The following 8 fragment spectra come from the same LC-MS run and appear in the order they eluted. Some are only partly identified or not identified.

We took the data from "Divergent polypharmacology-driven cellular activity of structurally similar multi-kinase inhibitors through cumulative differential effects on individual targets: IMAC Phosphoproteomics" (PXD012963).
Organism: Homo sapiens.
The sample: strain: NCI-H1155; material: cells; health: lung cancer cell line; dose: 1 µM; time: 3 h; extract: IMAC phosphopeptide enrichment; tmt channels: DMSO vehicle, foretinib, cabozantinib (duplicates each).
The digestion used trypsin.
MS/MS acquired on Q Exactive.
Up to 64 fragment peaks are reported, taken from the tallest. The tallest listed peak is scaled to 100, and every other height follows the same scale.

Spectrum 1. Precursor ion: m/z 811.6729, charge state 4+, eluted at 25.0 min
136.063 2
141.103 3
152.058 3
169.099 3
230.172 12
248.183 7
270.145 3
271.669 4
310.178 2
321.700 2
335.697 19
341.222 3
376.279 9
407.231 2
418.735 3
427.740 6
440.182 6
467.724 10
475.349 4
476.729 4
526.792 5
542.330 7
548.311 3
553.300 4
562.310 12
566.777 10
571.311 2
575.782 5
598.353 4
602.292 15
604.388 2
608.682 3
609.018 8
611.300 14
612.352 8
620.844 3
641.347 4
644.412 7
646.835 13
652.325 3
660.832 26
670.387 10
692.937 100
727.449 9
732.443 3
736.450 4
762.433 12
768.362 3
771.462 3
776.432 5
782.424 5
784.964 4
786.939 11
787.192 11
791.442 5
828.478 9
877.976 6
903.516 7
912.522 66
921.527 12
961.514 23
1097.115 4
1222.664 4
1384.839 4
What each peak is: 376.279 y(1); 475.349 y(2); 604.388 y(3); 732.443 y(4); 644.412 y(7)++; 1384.839 y(8); 692.937 y(8)++; 776.432 y(9)++; 961.514 y(13)++; 641.347 y(13)+++; 768.362 b(4); 476.729 b(6)++; 575.782 b(8)++; 611.300 b(9)++; 660.832 b(10)++; 727.449 y(9)-H3PO4++; 784.964 y(10)-H3PO4++; 828.478 y(11)-H3PO4++; 912.522 y(13)-H3PO4++; 542.330 b(3)-H3PO4; 271.669 b(3)-H3PO4++; 670.387 b(4)-H3PO4; 335.697 b(4)-H3PO4++; 427.740 b(6)-H3PO4++; 467.724 b(6)-H2O++; 526.792 b(8)-H3PO4++; 566.777 b(8)-H2O++; 562.310 b(9)-H3PO4++; 602.292 b(9)-H2O++; 1222.664 b(10)-H3PO4; 652.325 b(10)-NH3++; 141.103 int(PA-CO); 169.099 int(PA); 270.145 int(PTA); 553.300 int(PSPTAV); 230.172 intact tag
Ranked matches: {"(+229.16)-RSS(+79.97)QPSPTAVPASDS(+79.97)PPTK(+229.16)QEVK(+229.16) isolated at M+2": "weak", "(+229.16)-RS(+79.97)SQPSPTAVPASDS(+79.97)PPTK(+229.16)QEVK(+229.16) isolated at M+2": "weak"}
The fragments leave the site open.

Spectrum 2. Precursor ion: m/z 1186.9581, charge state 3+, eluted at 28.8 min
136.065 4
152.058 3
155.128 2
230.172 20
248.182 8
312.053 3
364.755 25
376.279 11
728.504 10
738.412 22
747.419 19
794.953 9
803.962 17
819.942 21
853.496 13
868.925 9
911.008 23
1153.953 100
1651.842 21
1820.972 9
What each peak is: 376.279 y(1); 728.504 y(4); 364.755 y(4)++; 868.925 y(14)++; 747.419 b(11)++; 803.962 b(12)++; 853.496 b(13)++; 911.008 b(14)++; 819.942 y(14)-H3PO4++; 738.412 b(11)-H2O++; 794.953 b(12)-H2O++; 230.172 intact tag
Ranked matches: {"(+229.16)-K(+229.16)VTGTEGSSSTLVDYTSTSSTGGS(+79.97)PVRK(+229.16) isolated at M+2": "very weak", "(+229.16)-K(+229.16)VTGTEGSSSTLVDYT(+79.97)STSSTGGSPVRK(+229.16) isolated at M+2": "very weak", "(+229.16)-K(+229.16)VTGTEGSSSTLVDYTS(+79.97)TSSTGGSPVRK(+229.16) isolated at M+2": "very weak"}
The fragments leave the site open.

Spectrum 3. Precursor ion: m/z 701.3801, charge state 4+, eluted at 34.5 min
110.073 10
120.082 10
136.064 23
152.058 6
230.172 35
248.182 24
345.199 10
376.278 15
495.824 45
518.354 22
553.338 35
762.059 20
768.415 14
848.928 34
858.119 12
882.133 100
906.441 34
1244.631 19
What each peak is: 376.278 y(1); 518.354 y(3); 495.824 y(5)++; 553.338 y(6)++; 768.415 y(9)++; 345.199 b(1); 848.928 b(10)++; 906.441 b(11)++; 762.059 b(13)+++; 120.082 Imm-F; 230.172 intact tag
Ranked matches: {"(+229.16)-DC(+57.02)FVTGK(+229.16)WEDDK(+229.16)DAAK(+229.16) isolated at M+1": "strong"}

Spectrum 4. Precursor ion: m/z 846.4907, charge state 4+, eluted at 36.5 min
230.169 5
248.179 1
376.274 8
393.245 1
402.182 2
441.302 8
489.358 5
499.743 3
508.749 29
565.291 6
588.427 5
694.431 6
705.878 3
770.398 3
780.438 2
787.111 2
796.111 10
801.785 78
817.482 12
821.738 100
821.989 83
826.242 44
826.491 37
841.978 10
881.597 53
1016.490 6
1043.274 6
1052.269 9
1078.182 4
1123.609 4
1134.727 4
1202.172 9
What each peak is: 376.274 y(1); 489.358 y(2); 588.427 y(3); 881.597 y(6); 441.302 y(6)++; 1016.490 b(7); 508.749 b(7)++; 565.291 b(8)++; 705.878 b(11)++; 770.398 b(12)++; 1078.182 y(16)-H3PO4++; 1134.727 y(17)-H3PO4++; 499.743 b(7)-H2O++; 1202.172 b(18)-H3PO4++; 821.738 precursor-H3PO4++++; 841.978 precursor-NH3++++; 393.245 int(PPVV); 230.169 intact tag; 821.989 precursor-H3PO4++++ M+1
Ranked matches: {"(+229.16)-SNGREQDLPLAEAVRPK(+229.16)T(+79.97)PPVVIK(+229.16) isolated at M+1": "strong"}

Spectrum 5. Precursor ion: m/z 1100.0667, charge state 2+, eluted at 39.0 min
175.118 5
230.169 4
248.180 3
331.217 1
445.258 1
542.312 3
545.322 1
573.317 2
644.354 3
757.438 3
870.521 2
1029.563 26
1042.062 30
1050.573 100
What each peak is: 175.118 y(1); 542.312 y(4); 331.217 b(1); 445.258 b(2); 573.317 b(3); 644.354 b(4); 757.438 b(5); 870.521 b(6); 545.322 a(3); 1050.573 precursor-H3PO4++; 230.169 intact tag
Ranked matches: {"(+229.16)-TNQAILSQLYQS(+79.97)PNRR isolated at M+1": "moderate", "(+229.16)-TNQAILS(+79.97)QLYQSPNRR isolated at M+1": "very weak"}
The fragments leave the site open.

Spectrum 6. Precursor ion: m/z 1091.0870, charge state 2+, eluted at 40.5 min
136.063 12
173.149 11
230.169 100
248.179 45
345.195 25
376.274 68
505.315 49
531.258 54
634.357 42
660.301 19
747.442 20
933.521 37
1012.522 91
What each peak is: 376.274 y(1); 505.315 y(2); 634.357 y(3); 747.442 y(4); 933.521 y(5); 345.195 b(1); 531.258 b(3); 660.301 b(4); 230.169 intact tag
Ranked matches: {"(+229.16)-DADETK(+229.16)EWIEEK(+229.16) isolated at M+1": "very strong"}

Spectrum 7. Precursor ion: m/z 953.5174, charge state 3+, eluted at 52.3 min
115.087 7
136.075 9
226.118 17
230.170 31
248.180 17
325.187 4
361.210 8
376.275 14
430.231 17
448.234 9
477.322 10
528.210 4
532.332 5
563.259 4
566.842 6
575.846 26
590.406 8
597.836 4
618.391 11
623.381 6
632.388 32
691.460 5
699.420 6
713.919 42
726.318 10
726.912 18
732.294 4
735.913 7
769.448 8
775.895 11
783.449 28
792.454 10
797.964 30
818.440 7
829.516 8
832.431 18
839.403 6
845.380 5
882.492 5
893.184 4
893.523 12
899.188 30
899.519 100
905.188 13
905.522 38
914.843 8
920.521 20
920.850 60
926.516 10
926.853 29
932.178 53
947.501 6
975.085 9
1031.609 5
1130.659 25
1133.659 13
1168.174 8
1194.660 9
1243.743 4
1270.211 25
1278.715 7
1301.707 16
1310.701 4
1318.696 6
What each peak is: 376.275 y(1); 477.322 y(2); 590.406 y(3); 691.460 y(4); 1194.660 y(9); 597.836 y(9)++; 361.210 b(1); 528.210 b(2); 732.294 b(4); 845.380 b(5); 775.895 b(9)++; 832.431 b(10)++; 1130.659 y(9)-CH4SO; 1243.743 y(10)-CH4SO; 430.231 b(2)-H3PO4; 726.912 b(9)-H3PO4++; 783.449 b(10)-H3PO4++; 882.492 b(12)-H3PO4++; 920.521 precursor-H3PO4+++; 947.501 precursor-NH3+++; 136.075 Imm-Y; 230.170 intact tag; 920.850 precursor-H3PO4+++ M+1
Ranked matches: {"(+229.16)-MS(+79.97)GFIYQGK(+229.16)LPTTGM(+15.99)TITK(+229.16) isolated at M+1": "very strong"}

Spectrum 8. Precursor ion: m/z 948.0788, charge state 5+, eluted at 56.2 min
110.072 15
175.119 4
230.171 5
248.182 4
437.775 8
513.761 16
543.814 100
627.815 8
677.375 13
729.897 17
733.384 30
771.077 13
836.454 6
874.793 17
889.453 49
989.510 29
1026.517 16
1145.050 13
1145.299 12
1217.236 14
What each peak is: 175.119 y(1); 677.375 y(5); 889.453 y(7); 1026.517 y(8); 513.761 y(8)++; 627.815 y(10)++; 437.775 b(4)++; 543.814 b(6)++; 729.897 b(10)++; 733.384 b(16)+++; 771.077 b(17)+++; 836.454 b(19)+++; 874.793 b(20)+++; 110.072 Imm-H; 230.171 intact tag
Ranked matches: {"(+229.16)-TGEK(+229.16)PN(+0.98)GSVEPERELDLPVDLDDISEADLDHPDLFQNR isolated at M+2": "strong"}